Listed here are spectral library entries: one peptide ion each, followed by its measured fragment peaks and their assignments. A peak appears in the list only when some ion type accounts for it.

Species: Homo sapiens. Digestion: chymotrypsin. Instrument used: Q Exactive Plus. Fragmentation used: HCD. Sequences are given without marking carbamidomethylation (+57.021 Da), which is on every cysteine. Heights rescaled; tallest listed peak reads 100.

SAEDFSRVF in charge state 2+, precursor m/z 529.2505
102.055 (18) imm. E
120.081 (53) imm. F
131.081 (100) a2
159.076 (73) b2
166.086 (22) y1
173.092 (7) internal-AE-CO
201.086 (8) internal-AE
217.083 (3) internal-ED-CO
227.066 (8) internal-ED-H2O
245.076 (7) internal-ED
265.154 (4) y2
270.108 (3) b3-H2O
288.117 (7) b3
316.114 (4) internal-AED
328.184 (3) y5++
391.208 (3) internal-FSR
403.147 (5) b4
421.252 (9) y3
490.271 (3) y4-H2O
506.234 (3) internal-DFSR
508.287 (37) y4
655.355 (47) y5
752.364 (3) y6-H2O
753.358 (2) y6-NH3
770.381 (62) y6
793.349 (9) b7
864.418 (2) a8
881.406 (11) y7-H2O
892.402 (2) b8
899.422 (55) y7
970.463 (3) y8
Estimated confidence: near certain, 99%

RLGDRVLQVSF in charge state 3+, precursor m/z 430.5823
101.071 (7) imm. Q
120.081 (100) imm. F
166.086 (58) y1
253.118 (14) y2
299.673 (4) b5++
405.751 (14) b7++
442.239 (6) b4
469.779 (67) b8++
519.314 (26) b9++
553.824 (13) b10-H2O++
554.321 (16) b10-NH3++
562.830 (19) b10++
563.334 (20) b10++ isotope
680.377 (4) b6-NH3
Estimated confidence: near certain, 99%

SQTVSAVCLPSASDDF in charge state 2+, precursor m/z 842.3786
120.081 (14) imm. F
157.097 (2) internal-PS-CO
159.076 (4) internal-SA
166.086 (15) y1
167.080 (4) internal-PS-H2O
173.128 (2) internal-TV-CO
185.092 (6) internal-PS
201.123 (3) internal-TV
203.066 (5) internal-SD
216.097 (17) b2
231.061 (6) internal-DD
238.118 (10) internal-PSA-H2O
246.128 (3) internal-CL-CO
256.128 (9) internal-PSA
258.145 (3) internal-VSA
260.105 (2) internal-VC
263.102 (2) y2-H2O
270.144 (2) internal-TVS-H2O
274.124 (5) internal-CL
281.112 (18) y2
288.155 (2) internal-TVS
299.134 (25) b3-H2O
317.145 (12) b3
318.092 (13) internal-SDD
331.143 (2) internal-AVC
343.162 (8) internal-PSAS
359.192 (3) internal-TVSA
373.190 (2) internal-VCL
389.130 (8) internal-ASDD
396.141 (3) y3
398.203 (16) b4-H2O
416.211 (4) b4
418.175 (3) internal-SAVC
458.190 (22) internal-PSASD
483.169 (5) y4
485.234 (3) b5-H2O
503.252 (3) b5
536.195 (2) y5-H2O
554.204 (5) y5
556.272 (12) b6-H2O
573.214 (35) internal-PSASDD
574.284 (5) b6
641.237 (3) y6
655.341 (7) b7-H2O
656.335 (3) b7-NH3
673.353 (4) b7
720.279 (11) y7-H2O
738.291 (100) y7
815.370 (4) b8-H2O
833.369 (4) b8
851.376 (17) y8
928.455 (5) b9-H2O
946.465 (2) b9
1011.406 (3) y9
Estimated confidence: near certain, 99%